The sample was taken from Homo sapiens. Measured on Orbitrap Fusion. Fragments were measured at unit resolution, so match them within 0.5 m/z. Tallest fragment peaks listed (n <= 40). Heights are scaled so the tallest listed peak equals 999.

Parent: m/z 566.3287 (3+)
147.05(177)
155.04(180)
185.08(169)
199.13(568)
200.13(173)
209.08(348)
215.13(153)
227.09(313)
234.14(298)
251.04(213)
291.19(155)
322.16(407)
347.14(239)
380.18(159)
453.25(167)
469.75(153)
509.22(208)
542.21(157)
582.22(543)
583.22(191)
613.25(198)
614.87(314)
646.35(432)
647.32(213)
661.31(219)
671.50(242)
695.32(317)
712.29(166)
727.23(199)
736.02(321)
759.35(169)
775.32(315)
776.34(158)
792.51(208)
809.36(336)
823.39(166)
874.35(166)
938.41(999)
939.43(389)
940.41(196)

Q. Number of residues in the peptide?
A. 15 residues.

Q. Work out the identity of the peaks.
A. y1 +R[+10.0083] = 185.08; y4 +QQT = 542.21; y5 +A = 613.25; y6 +V = 712.29; y8 +PE = 938.41; y8²⁺ = 469.75; y11²⁺ +GPK[+8.0142] = 614.87; y12²⁺ +L = 671.50; y13²⁺ +E = 736.02; y14²⁺ +L = 792.51; b2 +LL = 227.09; b7 = 759.35; b7²⁺ = 380.18; b2-H2O = 209.08; a2 = 199.13; y8+i = 939.43

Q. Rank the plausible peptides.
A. LLELGPK[+8.0142]PEVAQQTR[+10.0083] (0.99)